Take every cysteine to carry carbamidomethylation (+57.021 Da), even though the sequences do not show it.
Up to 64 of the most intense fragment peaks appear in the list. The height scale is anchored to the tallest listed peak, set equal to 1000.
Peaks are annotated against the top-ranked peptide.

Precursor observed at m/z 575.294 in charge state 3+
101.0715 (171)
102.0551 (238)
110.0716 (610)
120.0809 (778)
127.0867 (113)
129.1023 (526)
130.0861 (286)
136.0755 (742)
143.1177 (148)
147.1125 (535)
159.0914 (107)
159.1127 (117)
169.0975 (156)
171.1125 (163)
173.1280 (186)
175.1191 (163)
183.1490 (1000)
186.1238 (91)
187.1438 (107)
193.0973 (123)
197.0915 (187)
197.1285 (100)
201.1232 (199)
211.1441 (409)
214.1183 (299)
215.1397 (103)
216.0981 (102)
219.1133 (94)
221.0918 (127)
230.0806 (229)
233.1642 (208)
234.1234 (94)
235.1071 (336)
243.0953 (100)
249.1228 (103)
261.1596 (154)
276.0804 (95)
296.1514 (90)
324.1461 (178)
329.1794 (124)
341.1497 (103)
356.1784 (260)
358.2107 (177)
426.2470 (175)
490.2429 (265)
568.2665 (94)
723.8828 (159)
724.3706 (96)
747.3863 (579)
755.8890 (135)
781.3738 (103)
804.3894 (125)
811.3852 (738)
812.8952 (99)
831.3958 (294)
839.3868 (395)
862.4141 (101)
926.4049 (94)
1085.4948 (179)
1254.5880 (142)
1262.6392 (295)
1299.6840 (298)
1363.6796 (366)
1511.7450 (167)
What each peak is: 120.0809 immonium F, 147.1125 y1, 129.1023 y1-H2O, 1363.6796 y11, 214.1183 b2, 1299.6840 y11-CH4SO, 1262.6392 y10, 130.0861 y1-NH3, 102.0551 immonium E, 197.0915 b2-NH3, 101.0715 immonium Q, 723.8828 y12-CH4SO²⁺, 755.8890 y12²⁺, 804.3894 b7, 812.8952 y13²⁺, 186.1238 a2
Rank 1: VNFTVDQIREIM(+15.99)DK (90%)
Modifications: oxidation on M12
Molecular formula: C74H122N20O25S
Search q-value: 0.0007
Organism: Danio rerio
Precursor neutral mass: 1722.860 Da

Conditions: Species sampled: Danio rerio. enzyme=trypsin. What were the spectra measured on? Q Exactive. Fragment peaks have been charge-reduced to 1+ wherever their charge could be determined.